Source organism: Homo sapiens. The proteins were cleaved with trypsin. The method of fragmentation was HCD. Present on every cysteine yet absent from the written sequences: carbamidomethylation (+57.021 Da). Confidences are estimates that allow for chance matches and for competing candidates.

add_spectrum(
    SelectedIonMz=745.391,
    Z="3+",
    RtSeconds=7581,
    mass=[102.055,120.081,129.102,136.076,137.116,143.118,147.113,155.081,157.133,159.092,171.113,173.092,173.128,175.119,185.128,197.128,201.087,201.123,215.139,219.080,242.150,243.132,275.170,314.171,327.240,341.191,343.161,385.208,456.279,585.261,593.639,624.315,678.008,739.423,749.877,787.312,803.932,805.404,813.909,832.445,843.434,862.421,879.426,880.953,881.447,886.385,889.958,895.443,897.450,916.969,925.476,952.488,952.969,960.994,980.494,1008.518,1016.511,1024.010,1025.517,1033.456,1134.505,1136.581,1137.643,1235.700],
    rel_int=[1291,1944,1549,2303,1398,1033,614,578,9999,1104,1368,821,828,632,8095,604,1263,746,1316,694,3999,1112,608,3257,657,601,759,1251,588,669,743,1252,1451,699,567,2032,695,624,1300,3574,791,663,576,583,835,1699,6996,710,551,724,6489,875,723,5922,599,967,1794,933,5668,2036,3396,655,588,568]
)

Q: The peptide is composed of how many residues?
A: 19 residues long.

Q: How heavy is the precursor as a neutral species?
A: With 1.00728 as the proton mass, (m/z − 1.00728) × 3 = 2233.151 Da.

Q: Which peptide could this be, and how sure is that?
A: ALEAAN[Deamidated]GELEVKIRDWYQK
P(correct): 99%

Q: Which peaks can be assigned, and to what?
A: imm(E) at 102.06 | y1-H2O at 129.10 | imm(Y) at 136.08 | y1 at 147.11 | a2 at 157.13 | imm(W) at 159.09 | int EA-CO at 173.09 | b2 at 185.13 | int EA at 201.09 | int LE-CO at 215.14 | int LE at 243.13 | y2 at 275.17 | b3 at 314.17 | b4 at 385.21 | y4 at 624.32 | y12 2+ at 803.93 | y13 2+ at 832.45 | y14-H2O 2+ at 880.95 | y14-NH3 2+ at 881.45 | y14 2+ at 889.96 | y6 at 895.44 | y15-NH3 2+ at 916.97 | y15 2+ at 925.48 | y16-NH3 2+ at 952.49 | y16 2+ at 960.99 | b17 2+ at 980.49 | y7 at 1008.52 | y17-H2O 2+ at 1016.51 | y17 2+ at 1025.52 | y9 at 1235.70

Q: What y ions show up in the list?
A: y1, y2, y4, y6, y7, y9, y12, y13, y14, y15, y16 and y17.

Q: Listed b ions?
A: b2, b3, b4 and b17.